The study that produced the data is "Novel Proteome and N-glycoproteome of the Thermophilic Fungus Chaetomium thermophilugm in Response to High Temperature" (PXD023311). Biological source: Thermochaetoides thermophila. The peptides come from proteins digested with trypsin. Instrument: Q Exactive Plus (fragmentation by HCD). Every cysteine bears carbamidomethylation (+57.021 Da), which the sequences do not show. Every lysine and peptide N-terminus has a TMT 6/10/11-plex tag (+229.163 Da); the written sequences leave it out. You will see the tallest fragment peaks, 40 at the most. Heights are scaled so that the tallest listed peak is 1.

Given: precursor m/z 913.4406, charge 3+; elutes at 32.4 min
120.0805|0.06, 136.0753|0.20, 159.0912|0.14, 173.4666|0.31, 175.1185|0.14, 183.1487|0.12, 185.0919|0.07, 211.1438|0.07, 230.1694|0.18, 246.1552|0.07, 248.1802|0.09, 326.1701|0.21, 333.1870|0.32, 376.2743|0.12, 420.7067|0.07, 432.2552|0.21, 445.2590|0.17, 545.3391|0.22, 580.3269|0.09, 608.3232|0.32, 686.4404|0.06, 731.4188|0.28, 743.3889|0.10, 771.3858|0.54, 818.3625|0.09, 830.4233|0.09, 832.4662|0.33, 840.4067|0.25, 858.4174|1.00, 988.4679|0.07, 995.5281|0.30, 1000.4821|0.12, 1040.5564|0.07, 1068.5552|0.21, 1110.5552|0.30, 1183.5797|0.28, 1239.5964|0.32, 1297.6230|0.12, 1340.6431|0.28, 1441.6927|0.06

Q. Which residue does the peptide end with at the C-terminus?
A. The residue is arginine (R).

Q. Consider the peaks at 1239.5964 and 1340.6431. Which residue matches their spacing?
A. The gap equals 101.0467 and corresponds to threonine (T), which has a residue mass of 101.0477.

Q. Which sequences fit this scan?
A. SQYYSPLDNTTEDYTWLVSAR (99%)

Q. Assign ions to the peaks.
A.
- 858.4174: b5
- 771.3858: b4
- 832.4662: y7
- 608.3232: b3
- 1239.5964: y10
- 333.1870: y3
- 995.5281: y8
- 1110.5552: y9
- 731.4188: y6
- 1183.5797: b8
- 1340.6431: y11
- 840.4067: b5-18
- 545.3391: y5
- 432.2552: y4
- 1068.5552: b7
- 326.1701: PLD internal
- 136.0753: Y immonium
- 230.1694: intact tag
- 445.2590: b2
- 159.0912: W immonium
- 175.1185: y1
- 183.1487: PL-28 internal
- 1297.6230: b9
- 743.3889: a4
- 830.4233: a5
- 580.3269: a3
- 1040.5564: a7
- 211.1438: PL internal
- 246.1552: y2
- 185.0919: SP internal
- 1441.6927: y12

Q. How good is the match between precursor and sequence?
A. Against the calculated m/z of 913.4431, the error is -2.7 ppm.

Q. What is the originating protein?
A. Enoyl-CoA hydratase domain-containing protein 3, mitochondrial (CTHT_0055670, G0SC26, Chaetomium thermophilum), residues 89 to 109.

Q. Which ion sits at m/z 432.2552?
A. Ion: y4. m/z: 432.2552. Corresponds to the last 4 residues (VSAR), charge 1+.